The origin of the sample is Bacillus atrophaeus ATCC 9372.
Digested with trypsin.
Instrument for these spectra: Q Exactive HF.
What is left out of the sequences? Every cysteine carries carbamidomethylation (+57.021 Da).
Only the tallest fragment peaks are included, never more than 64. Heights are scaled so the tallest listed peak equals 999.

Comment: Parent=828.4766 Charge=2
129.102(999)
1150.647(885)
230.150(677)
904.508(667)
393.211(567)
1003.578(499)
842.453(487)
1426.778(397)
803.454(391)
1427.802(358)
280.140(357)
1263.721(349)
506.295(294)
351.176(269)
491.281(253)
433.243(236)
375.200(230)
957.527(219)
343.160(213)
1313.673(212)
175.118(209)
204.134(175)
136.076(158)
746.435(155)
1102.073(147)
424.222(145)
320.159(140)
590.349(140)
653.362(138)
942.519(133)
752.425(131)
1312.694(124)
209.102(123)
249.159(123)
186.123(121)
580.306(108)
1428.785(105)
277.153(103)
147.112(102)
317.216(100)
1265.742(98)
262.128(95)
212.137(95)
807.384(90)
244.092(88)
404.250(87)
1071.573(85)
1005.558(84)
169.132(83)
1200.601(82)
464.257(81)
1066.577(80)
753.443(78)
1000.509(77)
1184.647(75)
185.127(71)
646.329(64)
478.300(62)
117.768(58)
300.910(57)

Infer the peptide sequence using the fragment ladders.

Neutral mass 1654.939 Da (precursor m/z 828.4766, 2+).

y ions in order from the C-terminus, measured from water plus a proton (19.018):
y1 147.112: +128.094 = K
y2 204.134: +57.022 = G
y3 317.216: +113.082 = L/I
y4 404.250: +87.034 = S
y5 491.281: +87.031 = S
y6 590.349: +99.068 = V
y 746.435: +156.086 = possibly R, or G + V (order not shown)
y 803.454: +57.019 = G
y 904.508: +101.054 = T
y 1003.578: +99.070 = V
y 1150.647: +147.069 = F
y 1263.721: +113.074 = L/I
y 1426.778: +163.057 = Y
Last y ion to MH+: 229.17 = a gap that this step does not resolve

Reading the b ions from the N-terminus, with a proton (1.007) as the start:
b2 230.150: +229.143 = possibly K + T (order not shown)
b3 393.211: +163.061 = Y
b4 506.295: +113.084 = L/I
b5 653.362: +147.067 = F
b6 752.425: +99.063 = V
b 1066.577: +314.152 = possibly Q + W (order not shown)

From these steps alone: [229.143]YLFVTG[156.086]VSSLGK. Leu and Ile weigh the same, so both are written L.

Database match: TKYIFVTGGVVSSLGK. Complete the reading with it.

229.143 = TK (calculated 229.143)
156.086 = GV (calculated 156.090)
The peptide's calculated mass is 1654.929 Da.

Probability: 90%
Peaks accounted for: 129.102 -> y1-H2O | 136.076 -> immonium Y | 147.112 -> y1 | 186.123 -> y2-H2O | 204.134 -> y2 | 212.137 -> b2-H2O | 230.150 -> b2 | 249.159 -> int. YI-CO | 277.153 -> int. YI | 317.216 -> y3 | 375.200 -> b3-H2O | 393.211 -> b3 | 404.250 -> y4 | 424.222 -> int. YIF | 478.300 -> a4 | 491.281 -> y5 | 506.295 -> b4 | 590.349 -> y6 | 653.362 -> b5 | 746.435 -> y8 | 752.425 -> b6 | 803.454 -> y9 | 904.508 -> y10 | 1003.578 -> y11 | 1066.577 -> b10 | 1150.647 -> y12 | 1263.721 -> y13 | 1426.778 -> y14
Probable co-eluting peptide: AAHAIDEGKFKEEIVPVAWVDR/3 at m/z 827.43, with 175.118 -> y1 | 280.140 -> b3 | 351.176 -> b4 | 464.257 -> b5 | 646.329 -> y5 | 842.453 -> y7